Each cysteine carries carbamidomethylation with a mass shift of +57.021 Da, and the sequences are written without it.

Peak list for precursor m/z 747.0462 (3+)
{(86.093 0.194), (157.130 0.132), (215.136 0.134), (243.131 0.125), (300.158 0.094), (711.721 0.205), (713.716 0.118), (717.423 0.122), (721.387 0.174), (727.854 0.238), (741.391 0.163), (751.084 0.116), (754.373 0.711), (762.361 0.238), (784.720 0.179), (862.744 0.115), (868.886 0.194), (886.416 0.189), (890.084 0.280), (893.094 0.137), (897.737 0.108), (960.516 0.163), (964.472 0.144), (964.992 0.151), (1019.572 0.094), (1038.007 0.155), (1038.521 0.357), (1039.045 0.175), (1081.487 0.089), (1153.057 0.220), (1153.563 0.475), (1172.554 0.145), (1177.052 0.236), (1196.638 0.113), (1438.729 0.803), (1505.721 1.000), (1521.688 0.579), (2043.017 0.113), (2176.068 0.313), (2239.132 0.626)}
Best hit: FAGGIADDTASTIFANALGTGIR
Confidence: 60%
Close rivals: none close
Marked peaks:
  1019.572 y10
  1038.007 y22-17^2
  2239.132 parent

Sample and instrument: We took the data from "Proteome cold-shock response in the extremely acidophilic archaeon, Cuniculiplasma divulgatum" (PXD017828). Organism(s): Cuniculiplasma divulgatum. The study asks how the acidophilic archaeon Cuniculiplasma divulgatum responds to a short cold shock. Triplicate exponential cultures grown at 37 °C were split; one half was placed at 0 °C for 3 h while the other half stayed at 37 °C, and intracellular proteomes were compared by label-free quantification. Cells bead-beaten in ammonium bicarbonate with protease inhibitors; RapiGest denaturation, DTT/iodoacetamide, overnight trypsin digestion; glycophosphorylase B standard spiked; nanoACQUITY UPLC with SYNAPT G2-Si label-free quantification. The sample: strain: S5 (JCM 30642T); material: cells; medium: modified DSMZ medium 88. Protein digestion was performed with trypsin.